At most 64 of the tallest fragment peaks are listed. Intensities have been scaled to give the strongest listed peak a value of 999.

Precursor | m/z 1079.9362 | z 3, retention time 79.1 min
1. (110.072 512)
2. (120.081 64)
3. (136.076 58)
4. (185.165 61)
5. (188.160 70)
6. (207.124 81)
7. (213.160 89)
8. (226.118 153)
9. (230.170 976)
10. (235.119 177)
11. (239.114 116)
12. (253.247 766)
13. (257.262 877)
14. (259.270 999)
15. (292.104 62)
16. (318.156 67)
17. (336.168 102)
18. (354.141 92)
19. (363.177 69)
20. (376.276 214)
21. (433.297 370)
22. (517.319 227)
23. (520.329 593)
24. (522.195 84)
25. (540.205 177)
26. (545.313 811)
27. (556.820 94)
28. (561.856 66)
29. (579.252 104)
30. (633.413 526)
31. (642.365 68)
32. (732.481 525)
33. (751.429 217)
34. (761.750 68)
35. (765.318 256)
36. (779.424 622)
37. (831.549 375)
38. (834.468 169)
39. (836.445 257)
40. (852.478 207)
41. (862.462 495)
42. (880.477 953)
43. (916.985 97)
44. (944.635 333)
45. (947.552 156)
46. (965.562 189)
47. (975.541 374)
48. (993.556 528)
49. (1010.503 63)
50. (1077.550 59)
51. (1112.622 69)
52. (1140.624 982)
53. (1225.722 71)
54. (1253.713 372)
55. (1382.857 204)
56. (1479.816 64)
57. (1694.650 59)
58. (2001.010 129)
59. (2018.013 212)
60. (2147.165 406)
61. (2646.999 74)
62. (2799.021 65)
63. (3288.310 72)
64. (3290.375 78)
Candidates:
- (+229.16)-SK(+100.02)PHTIFLPQHTDADYILVVLSGK(+229.16) (90%)
PTMs: a TMT 6/10/11-plex tag on the N-terminus, succinylation on K2 and a TMT 6/10/11-plex tag on K24
Chemical formula: C144[13C]8H239N33[15N]2O42
Matched intensity: 68%
Bonds covered: 15 of 23
Measured neutral mass: 3236.787 Da
Order not shown by the fragments: S1-K2, P9-D15, Y16-I17
Fragment matches:
1. (110.072 512) "imm H"
2. (120.081 64) "imm F"
3. (136.076 58) "imm Y"
4. (185.165 61) "int(LV-CO)"
5. (188.160 70) "?"
6. (207.124 81) "int(PH-CO)"
7. (213.160 89) "int(LV)"
8. (226.118 153) "int(PQ)"
9. (230.170 976) "whole tag"
10. (235.119 177) "int(PH)"
11. (239.114 116) "int(HT)"
12. (253.247 766) "?"
13. (257.262 877) "?"
14. (259.270 999) "?"
15. (292.104 62) "?"
16. (318.156 67) "int(PHT-H2O)"
17. (336.168 102) "int(PHT)"
18. (354.141 92) "int(HTD)"
19. (363.177 69) "int(PQH)"
20. (376.276 214) "y1+"
21. (433.297 370) "y2+"
22. (517.319 227) "a2+"
23. (520.329 593) "y3+"
24. (522.195 84) "?"
25. (540.205 177) "?"
26. (545.313 811) "b2+"
27. (556.820 94) "?"
28. (561.856 66) "?"
29. (579.252 104) "int(PQHTD)"
30. (633.413 526) "y4+"
31. (642.365 68) "b3+"
32. (732.481 525) "y5+"
33. (751.429 217) "a4+"
34. (761.750 68) "?"
35. (765.318 256) "?"
36. (779.424 622) "b4+"
37. (831.549 375) "y6+"
38. (834.468 169) "?"
39. (836.445 257) "?"
40. (852.478 207) "a5+"
41. (862.462 495) "b5-H2O+"
42. (880.477 953) "b5+"
43. (916.985 97) "?"
44. (944.635 333) "y7+"
45. (947.552 156) "?"
46. (965.562 189) "a6+"
47. (975.541 374) "b6-H2O+"
48. (993.556 528) "b6+"
49. (1010.503 63) "?"
50. (1077.550 59) "?"
51. (1112.622 69) "?"
52. (1140.624 982) "b7+"
53. (1225.722 71) "a8+"
54. (1253.713 372) "b8+"
55. (1382.857 204) "?"
56. (1479.816 64) "?"
57. (1694.650 59) "?"
58. (2001.010 129) "?"
59. (2018.013 212) "b15+"
60. (2147.165 406) "?"
61. (2646.999 74) "?"
62. (2799.021 65) "?"
63. (3288.310 72) "?"
64. (3290.375 78) "?"

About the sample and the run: The specimen is from Lathyrus oleraceus subsp. oleraceus. The sample: material: seed protein isolate. Digestion enzyme: trypsin. Run on Q Exactive.